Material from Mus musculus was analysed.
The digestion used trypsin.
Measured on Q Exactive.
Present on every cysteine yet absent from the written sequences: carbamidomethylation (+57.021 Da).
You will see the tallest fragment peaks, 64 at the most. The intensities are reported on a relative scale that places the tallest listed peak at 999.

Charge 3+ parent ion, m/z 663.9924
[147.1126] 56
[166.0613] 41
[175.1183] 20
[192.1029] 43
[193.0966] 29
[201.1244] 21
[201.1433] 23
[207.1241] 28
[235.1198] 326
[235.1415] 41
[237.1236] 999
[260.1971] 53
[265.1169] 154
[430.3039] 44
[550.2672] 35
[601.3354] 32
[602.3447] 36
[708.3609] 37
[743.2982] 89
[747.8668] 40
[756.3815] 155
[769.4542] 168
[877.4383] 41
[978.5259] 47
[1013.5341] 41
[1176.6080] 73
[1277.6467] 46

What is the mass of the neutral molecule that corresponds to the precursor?
Result 1988.955 Da; calc: (m/z − 1.00728) × 3.

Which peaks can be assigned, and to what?
mz,ion
237.1236,a2
235.1198,int(PH)
769.4542,y7
756.3815,y13^2
265.1169,b2
743.2982,int(PHTYED)
1176.6080,y10
147.1126,y1
260.1971,y2
1277.6467,y11
430.3039,y4
1013.5341,y9
747.8668,y13-NH3^2
207.1241,int(PH-CO)

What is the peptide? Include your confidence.
TYVDPHTYEDPNQAVLK
Est. probability: 99%
Runners-up: none found